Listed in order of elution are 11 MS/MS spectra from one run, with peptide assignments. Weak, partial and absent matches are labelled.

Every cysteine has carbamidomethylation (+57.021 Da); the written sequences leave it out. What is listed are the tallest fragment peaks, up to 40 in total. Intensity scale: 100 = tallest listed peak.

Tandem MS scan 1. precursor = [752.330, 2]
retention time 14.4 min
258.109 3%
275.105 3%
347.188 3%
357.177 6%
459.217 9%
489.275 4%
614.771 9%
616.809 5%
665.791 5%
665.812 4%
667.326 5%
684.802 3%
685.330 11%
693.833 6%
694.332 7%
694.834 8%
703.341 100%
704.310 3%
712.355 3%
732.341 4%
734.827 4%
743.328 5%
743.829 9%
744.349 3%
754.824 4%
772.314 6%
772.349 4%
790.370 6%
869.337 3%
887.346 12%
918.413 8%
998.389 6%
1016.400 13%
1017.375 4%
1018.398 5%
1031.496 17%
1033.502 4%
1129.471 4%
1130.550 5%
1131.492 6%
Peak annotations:
y8 1016.400
y9 1129.471
y8-H3PO4 918.413
y8-H2O 998.389
y9-H3PO4 1031.496
b4-H2O 357.177
p-H3PO4^2 703.341
p-H2O^2 743.328
p-NH3^2 743.829
Likeliest peptide: TVSSLSEDLES(ph)TR (very low, 35%); alternatively TVSSLSEDLEST(ph)R (very low, 15%); alternatively TVSSLS(ph)EDLESTR (very low, 10%)
The fragments leave the site open.
Observed mass: 1502.645 Da

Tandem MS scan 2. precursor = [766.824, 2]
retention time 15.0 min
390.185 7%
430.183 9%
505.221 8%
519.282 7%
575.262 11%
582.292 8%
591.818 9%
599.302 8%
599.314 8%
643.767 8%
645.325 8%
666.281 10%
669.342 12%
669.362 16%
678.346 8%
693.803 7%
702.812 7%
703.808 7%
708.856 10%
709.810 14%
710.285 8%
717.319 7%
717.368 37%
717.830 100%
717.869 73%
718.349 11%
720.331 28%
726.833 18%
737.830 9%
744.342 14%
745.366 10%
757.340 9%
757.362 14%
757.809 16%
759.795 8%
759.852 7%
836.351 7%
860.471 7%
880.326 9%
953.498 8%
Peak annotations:
y7 669.362
y8 836.351
y10-H3PO4 953.498
b6-H3PO4 599.314
p-H3PO4^2 717.830
p-H2O^2 757.809
Likeliest peptide: S(ph)NSISKS(ph)PGPSSPK (very low, 30%); alternatively SNS(ph)ISKS(ph)PGPSSPK (very low, 20%); alternatively SNSIS(ph)KS(ph)PGPSSPK (very low, 10%)
The fragments leave the site open.
Observed mass: 1531.633 Da

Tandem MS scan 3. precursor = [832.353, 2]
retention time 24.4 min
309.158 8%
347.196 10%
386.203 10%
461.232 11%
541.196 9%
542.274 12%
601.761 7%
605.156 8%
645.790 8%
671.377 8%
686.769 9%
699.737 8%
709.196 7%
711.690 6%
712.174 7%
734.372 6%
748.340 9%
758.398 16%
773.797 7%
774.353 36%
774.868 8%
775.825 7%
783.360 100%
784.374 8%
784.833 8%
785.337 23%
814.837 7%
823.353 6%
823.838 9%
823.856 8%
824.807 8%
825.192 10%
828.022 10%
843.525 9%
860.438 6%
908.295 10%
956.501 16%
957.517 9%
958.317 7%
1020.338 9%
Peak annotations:
y3 347.196
y4 461.232
y6 671.377
y7 758.398
y9 956.501
b5 541.196
b4-H3PO4 386.203
b13-H3PO4^2 645.790
p-H3PO4^2 783.360
p-H2O^2 823.353
p-NH3^2 823.838
p-H2O^2+i 823.856
Likeliest peptide: KS(ph)STGS(ph)PTSPLNAEK (low, 40%); alternatively KSS(ph)TGS(ph)PTSPLNAEK (low, 40%); alternatively KSST(ph)GS(ph)PTSPLNAEK (very low, 15%)
The fragments leave the site open.
Observed mass: 1662.691 Da

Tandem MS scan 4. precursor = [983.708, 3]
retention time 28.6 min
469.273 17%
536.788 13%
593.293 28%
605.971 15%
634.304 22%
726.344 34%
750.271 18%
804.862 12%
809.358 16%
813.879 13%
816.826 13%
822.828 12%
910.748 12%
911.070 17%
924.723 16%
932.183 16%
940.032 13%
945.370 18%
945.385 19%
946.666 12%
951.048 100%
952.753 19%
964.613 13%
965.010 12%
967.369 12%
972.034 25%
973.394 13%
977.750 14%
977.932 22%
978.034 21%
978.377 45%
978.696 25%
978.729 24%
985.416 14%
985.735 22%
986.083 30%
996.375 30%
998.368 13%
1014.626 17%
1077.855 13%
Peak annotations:
p-H3PO4^3 951.048
p-NH3^3 978.034
p-NH3^3+i 978.377
Likeliest peptide: LHNENAEMDS(ph)DSSSSGTETDLHGS(ph)LR (very low, 10%); alternatively LHNENAEMDSDS(ph)SSSGTETDLHGS(ph)LR (very low, 5%); alternatively LHNENAEMDSDSS(ph)SSGTETDLHGS(ph)LR (very low, 5%); alternatively LHNENAEMDSDSSS(ph)SGTETDLHGS(ph)LR (very low, 5%)
The fragments leave the site open.
Observed mass: 2948.102 Da

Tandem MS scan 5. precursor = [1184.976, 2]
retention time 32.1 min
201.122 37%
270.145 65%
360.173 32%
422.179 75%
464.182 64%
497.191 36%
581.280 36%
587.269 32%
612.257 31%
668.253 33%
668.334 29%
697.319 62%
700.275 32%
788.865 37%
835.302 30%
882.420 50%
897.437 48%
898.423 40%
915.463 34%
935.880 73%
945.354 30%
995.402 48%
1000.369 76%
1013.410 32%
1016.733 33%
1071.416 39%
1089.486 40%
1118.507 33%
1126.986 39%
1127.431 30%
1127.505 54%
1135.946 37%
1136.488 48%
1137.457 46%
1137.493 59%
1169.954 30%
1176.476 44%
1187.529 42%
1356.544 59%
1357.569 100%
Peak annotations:
y3 422.179
y5 700.275
y8 1000.369
y9 1071.416
y12 1356.544
b2 201.122
b9 1013.410
y17-H3PO4^2 935.880
b3-H2O 270.145
b9-H2O 995.402
p-NH3^2 1176.476
Likeliest peptide: LSSLSS(ph)QTEPTSAGDQYDCSR (low, 45%); alternatively LSSLS(ph)SQTEPTSAGDQYDCSR (very low, 20%); alternatively LSSLSSQT(ph)EPTSAGDQYDCSR (very low, 15%); alternatively LSS(ph)LSSQTEPTSAGDQYDCSR (very low, 10%)
The fragments leave the site open.
Observed mass: 2367.937 Da

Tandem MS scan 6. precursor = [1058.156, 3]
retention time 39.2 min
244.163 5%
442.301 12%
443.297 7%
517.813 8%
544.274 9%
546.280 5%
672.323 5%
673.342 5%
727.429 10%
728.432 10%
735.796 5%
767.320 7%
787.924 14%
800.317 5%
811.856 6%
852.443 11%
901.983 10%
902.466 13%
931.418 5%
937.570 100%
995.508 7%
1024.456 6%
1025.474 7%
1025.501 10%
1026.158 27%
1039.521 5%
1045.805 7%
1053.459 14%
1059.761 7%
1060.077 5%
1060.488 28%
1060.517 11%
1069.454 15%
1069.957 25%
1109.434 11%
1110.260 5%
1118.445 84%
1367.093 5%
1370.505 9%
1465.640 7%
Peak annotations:
y2 244.163
y5 544.274
y6 672.323
y12 1370.505
y20^2 1118.445
b4 442.301
b7 727.429
b9 937.570
b10^2 517.813
b15^2 787.924
b16^2 852.443
b17^2 901.983
y20-H3PO4^2 1069.454
y20-H2O^2 1109.434
p-H3PO4^3 1025.501
y20-H3PO4^2+i 1069.957
Likeliest peptide: SILKPSTPIPPQEGEEVGES(ph)SEEQDNAPK (low, 45%); alternatively SILKPSTPIPPQEGEEVGESS(ph)EEQDNAPK (low, 45%)
The fragments leave the site open.
Observed mass: 3171.446 Da

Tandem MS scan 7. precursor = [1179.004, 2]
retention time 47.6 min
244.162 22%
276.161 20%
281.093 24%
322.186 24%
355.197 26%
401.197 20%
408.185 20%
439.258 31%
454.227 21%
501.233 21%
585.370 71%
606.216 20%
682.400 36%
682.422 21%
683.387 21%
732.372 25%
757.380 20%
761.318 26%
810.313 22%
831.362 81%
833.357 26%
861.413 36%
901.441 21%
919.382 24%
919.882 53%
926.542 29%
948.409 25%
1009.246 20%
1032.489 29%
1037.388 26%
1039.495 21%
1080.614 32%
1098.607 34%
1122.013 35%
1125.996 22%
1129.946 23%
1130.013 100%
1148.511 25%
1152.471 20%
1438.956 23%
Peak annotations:
y2 244.162
y5 585.370
y6 682.422
y8 926.542
y3-H2O 355.197
b8-H3PO4 919.382
p-H3PO4^2 1130.013
internal-PVLE 439.258
Likeliest peptide: S(ph)ESVDKCMDGNQPFPVLEPK (fairly high, 90%)
Mods: phosphorylation on S1; Theoretical neutral mass: 2356.0117 Da; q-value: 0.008; Observed mass: 2355.993 Da

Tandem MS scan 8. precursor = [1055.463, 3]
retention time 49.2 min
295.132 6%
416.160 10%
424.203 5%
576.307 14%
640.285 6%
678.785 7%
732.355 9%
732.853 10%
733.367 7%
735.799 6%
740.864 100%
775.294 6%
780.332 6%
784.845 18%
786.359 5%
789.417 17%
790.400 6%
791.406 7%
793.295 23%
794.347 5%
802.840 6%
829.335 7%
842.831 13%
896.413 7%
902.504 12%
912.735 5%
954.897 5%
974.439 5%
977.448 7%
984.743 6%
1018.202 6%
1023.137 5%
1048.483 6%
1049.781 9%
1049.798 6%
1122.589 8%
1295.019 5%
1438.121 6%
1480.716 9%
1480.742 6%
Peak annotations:
y5 576.307
y7 789.417
y8 902.504
y10 1122.589
y13 1480.716
y13^2 740.864
y14^2 790.400
b7 786.359
b9 974.439
b14^2 793.295
b15^2 842.831
b23^2 1295.019
y13-NH3^2 732.355
b6-H2O 640.285
p-NH3^3 1049.781
internal-PTCG 416.160
y13-NH3^2+i 732.853
Likeliest peptide: KPSTDEQTSS(ph)AEEDVPTCGYLNVLSNSR (medium, 75%); alternatively KPSTDEQTS(ph)SAEEDVPTCGYLNVLSNSR (very low, 10%)
The fragments leave the site open.
Observed mass: 3163.367 Da

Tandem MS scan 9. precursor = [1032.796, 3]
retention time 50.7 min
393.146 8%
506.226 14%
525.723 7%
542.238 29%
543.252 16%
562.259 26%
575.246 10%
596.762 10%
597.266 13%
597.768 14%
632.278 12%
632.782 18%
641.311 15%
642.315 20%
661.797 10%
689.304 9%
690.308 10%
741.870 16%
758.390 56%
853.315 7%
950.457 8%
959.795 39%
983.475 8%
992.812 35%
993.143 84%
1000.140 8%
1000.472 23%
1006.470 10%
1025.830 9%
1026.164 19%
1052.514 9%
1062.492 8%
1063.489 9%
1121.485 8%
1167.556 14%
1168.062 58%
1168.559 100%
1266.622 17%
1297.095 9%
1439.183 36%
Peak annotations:
y9 1052.514
y13^2 741.870
b4 393.146
b5 506.226
b6-H3PO4 575.246
b8-H2O 853.315
p-H3PO4^3 1000.140
p-H3PO4^3+i 1000.472
Likeliest peptide: M(ox)SSAIS(ph)PTPEISSETPGYIYSSNFHAVK (very low, 30%); alternatively M(ox)SSAISPT(ph)PEISSETPGYIYSSNFHAVK (very low, 15%); alternatively M(ox)SSAISPTPEISSET(ph)PGYIYSSNFHAVK (very low, 5%)
The fragments leave the site open.
Observed mass: 3095.366 Da

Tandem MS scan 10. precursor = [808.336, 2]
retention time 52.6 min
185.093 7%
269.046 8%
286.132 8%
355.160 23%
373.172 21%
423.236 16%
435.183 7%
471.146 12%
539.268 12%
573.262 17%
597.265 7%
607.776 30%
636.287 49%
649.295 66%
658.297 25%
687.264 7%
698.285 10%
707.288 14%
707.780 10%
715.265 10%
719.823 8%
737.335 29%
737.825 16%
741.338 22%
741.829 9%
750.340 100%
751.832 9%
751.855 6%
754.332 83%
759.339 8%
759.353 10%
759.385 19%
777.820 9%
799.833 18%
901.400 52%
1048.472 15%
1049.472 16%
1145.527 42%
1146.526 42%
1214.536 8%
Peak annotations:
y3 423.236
y6 754.332
y7 901.400
y8 1048.472
y9 1145.527
y9^2 573.262
y11^2 707.288
b4 471.146
b6 715.265
y5-H2O 649.295
y10-H3PO4 1214.536
y10-H3PO4^2 607.776
y11-H3PO4^2 658.297
y11-H2O^2 698.285
b2-H2O 185.093
b4-H3PO4 373.172
p-H3PO4^2 759.353
y8+i 1049.472
y9+i 1146.526
Likeliest peptide: TTTS(ph)PFFSEDTFR (high, 99%)
Mods: phosphorylation on S4; Theoretical neutral mass: 1614.6603 Da; Observed mass: 1614.657 Da

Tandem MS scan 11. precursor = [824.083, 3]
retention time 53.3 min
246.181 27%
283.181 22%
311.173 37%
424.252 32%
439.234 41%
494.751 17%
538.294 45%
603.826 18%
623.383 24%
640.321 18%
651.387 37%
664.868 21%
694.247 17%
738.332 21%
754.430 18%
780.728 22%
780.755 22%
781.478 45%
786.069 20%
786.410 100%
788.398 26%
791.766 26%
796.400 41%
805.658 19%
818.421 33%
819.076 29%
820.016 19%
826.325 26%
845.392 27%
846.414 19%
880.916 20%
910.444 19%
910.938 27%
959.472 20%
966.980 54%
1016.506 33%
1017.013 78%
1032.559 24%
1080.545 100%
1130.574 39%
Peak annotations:
y2 246.181
y7 781.478
y13^2 788.398
y15^2 910.444
y16^2 966.980
y17^2 1016.506
y18^2 1080.545
y20^3 786.069
b4 311.173
b5 439.234
b6 538.294
b7 651.387
b15^2 845.392
b15-H3PO4^2 796.400
a7 623.383
p-NH3^3 818.421
internal-PVQV 424.252
y15^2+i 910.938
y17^2+i 1017.013
Likeliest peptide: GGPVQVLEDEELKS(ph)QPEPLVVK (fairly high, 90%)
Mods: phosphorylation on S14; Theoretical neutral mass: 2469.2404 Da; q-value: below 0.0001; Observed mass: 2469.227 Da

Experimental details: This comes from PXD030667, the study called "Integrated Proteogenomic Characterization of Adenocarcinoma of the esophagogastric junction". organism=Homo sapiens. Enzymatic digestion was performed using trypsin. Analysis was carried out on autoflex.